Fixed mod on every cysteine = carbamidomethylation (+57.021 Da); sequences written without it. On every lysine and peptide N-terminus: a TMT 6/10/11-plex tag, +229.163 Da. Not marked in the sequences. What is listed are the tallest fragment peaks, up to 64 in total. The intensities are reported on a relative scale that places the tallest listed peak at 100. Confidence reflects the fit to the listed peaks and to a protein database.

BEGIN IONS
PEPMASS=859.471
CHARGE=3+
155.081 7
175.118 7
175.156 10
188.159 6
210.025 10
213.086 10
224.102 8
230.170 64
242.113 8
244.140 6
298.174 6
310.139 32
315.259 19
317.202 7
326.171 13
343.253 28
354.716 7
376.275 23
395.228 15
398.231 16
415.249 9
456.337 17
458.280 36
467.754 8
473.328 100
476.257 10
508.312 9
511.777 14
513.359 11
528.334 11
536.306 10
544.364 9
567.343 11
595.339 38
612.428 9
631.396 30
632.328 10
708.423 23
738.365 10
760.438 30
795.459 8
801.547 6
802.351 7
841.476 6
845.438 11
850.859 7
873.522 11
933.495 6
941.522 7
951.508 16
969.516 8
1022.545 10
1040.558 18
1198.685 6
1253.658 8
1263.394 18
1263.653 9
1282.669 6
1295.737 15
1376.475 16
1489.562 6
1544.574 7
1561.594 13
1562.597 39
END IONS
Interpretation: LDHLSSSAPGSPPDLLESAPK [99%]
PTMs: only the fixed ones | Calculated monoisotopic mass: 2575.3899 Da | Explained intensity: 69% | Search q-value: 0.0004 | From protein: Roquin-1 (Rc3h1, Q4VGL6) | Protein positions: 525-545 | Taxon: Mus musculus | Precursor neutral mass: 2575.391 Da
Explained peaks:
| m/z | ion |
|---|---|
| 155.081 | int(PG) |
| 213.086 | int(PD) |
| 224.102 | int(PGS-H2O) |
| 230.170 | tag ion |
| 242.113 | int(PGS) |
| 298.174 | b3(2+) |
| 310.139 | int(PPD) |
| 315.259 | a1 |
| 326.171 | int(PDL) |
| 343.253 | b1 |
| 354.716 | b4(2+) |
| 376.275 | y1 |
| 398.231 | b5(2+) |
| 458.280 | b2 |
| 473.328 | y2 |
| 476.257 | b7-H2O(2+) |
| 511.777 | b8-H2O(2+) |
| 536.306 | int(PPDLL) |
| 544.364 | y3 |
| 567.343 | a3 |
| 595.339 | b3 |
| 631.396 | y4 |
| 632.328 | b11-H2O(2+) |
| 708.423 | b4 |
| 760.438 | y5 |
| 795.459 | b5 |
| 873.522 | y6 |
| 941.522 | a7 |
| 951.508 | b7-H2O |
| 969.516 | b7 |
| 1022.545 | b8-H2O |
| 1040.558 | b8 |
| 1198.685 | y9 |
| 1263.653 | b11-H2O |
| 1295.737 | y10 |

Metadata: Sample from Mus musculus. Digested with trypsin. Acquired on Orbitrap Fusion Lumos.